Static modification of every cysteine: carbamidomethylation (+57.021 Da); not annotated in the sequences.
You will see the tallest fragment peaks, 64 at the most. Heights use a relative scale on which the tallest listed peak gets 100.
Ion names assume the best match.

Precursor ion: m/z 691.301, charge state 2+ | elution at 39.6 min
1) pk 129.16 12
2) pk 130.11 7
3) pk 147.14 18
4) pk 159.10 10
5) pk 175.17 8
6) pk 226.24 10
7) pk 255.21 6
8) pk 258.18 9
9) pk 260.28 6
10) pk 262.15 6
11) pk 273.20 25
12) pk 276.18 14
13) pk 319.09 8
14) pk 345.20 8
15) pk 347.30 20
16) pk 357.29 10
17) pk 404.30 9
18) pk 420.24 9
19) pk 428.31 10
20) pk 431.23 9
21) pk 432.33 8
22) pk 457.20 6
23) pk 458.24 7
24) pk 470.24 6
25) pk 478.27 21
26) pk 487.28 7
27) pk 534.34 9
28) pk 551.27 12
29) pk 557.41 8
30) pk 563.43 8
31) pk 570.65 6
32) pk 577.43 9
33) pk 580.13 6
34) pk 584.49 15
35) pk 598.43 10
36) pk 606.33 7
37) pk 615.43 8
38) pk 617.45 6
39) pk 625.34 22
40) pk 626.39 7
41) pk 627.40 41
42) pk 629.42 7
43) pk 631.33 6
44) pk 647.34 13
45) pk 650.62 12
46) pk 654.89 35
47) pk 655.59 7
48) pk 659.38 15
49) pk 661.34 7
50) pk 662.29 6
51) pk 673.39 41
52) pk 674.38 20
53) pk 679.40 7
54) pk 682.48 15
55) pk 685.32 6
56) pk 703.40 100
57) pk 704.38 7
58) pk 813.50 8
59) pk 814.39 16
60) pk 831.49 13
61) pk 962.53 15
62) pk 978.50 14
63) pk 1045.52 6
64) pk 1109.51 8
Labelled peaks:
147.14 → y1 +K
276.18 → y2 +E
347.30 → y3 +A
478.27 → y4 +M
606.33 → y5 +Q
703.40 → y6 +P
831.49 → y7 +Q
978.50 → y8 +M[Oxidation]
1109.51 → y9 +M
159.10 → b2 +TG
273.20 → b3 +N
404.30 → b4 +M
551.27 → b5 +M[Oxidation]
679.40 → b6 +Q
129.16 → y1-H2O
258.18 → y2-H2O
685.32 → y6-H2O
813.50 → y7-H2O
814.39 → y7-NH3
255.21 → b3-H2O
534.34 → b5-NH3
661.34 → b6-H2O
682.48 → parent-H2O 2+
704.38 → y6 M+1
Putative peptide: TGNMM[Oxidation]QPQMAEK
Match probability: 55%
Other possibilities: TGNM[Oxidation]MQPQMAEK [45%]
The site of the modification is ambiguous.
Measured neutral mass: 1380.587 Da

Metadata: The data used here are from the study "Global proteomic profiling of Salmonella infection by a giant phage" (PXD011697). The material is from Salmonella phage SPN3US. Recorded for this sample: material: cells; medium: M9CA medium with glucose. Enzyme: trypsin. Mass spectrometer used: Orbitrap Fusion Lumos. Low-resolution MS/MS; allow 0.5 m/z on fragment masses.